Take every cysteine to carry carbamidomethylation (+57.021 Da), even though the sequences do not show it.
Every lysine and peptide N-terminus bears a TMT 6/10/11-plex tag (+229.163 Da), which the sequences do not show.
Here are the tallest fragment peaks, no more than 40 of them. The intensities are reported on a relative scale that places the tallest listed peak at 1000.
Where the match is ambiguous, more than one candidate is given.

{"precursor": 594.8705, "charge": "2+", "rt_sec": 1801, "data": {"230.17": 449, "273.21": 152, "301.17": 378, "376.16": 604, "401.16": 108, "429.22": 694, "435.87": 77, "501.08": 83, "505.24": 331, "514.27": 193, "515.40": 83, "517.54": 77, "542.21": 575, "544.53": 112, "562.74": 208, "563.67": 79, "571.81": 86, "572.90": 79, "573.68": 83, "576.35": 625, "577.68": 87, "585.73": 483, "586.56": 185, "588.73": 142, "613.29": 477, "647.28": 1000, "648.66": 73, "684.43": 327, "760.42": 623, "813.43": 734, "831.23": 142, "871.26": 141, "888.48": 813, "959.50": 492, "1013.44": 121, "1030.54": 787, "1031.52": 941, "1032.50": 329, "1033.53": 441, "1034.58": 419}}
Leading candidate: AQIAAEK [99%]
Molecular formula: C47[13C]8H95N11[15N]2O15
Intensity explained: 59%
Backbone bonds with an ion: 6 of 6
Order not fixed by the main ion series: none
Peaks accounted for: {"y4": 647.28, "y6": 888.48, "b6": 813.43, "b2": 429.22, "y3": 576.35, "y5": 760.42, "y1": 376.16, "b3": 542.21, "precursor-H2O^2+": 585.73, "b4": 613.29, "b1": 301.17, "y2": 505.24, "b5": 684.43, "a3": 514.27, "a1": 273.21, "a2": 401.16, "y6-H2O^2+": 435.87}

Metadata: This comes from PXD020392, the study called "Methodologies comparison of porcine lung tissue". The sample was taken from Sus scrofa domesticus. The study compares lung proteomes of control pigs and pigs that breathed hydrogen sulfide, using this as a test case for MS2, SPS-MS3 and real-time-search MS3 acquisition of TMT-labelled peptides. All conditions are pooled in one TMT 11-plex, so each run holds a mix of control and H2S samples and differs only in acquisition method. Protease used: trypsin. The peptide ions were fragmented by CID; the mass spectrometer was Orbitrap Fusion Lumos. Fragment tolerance: 0.5 m/z.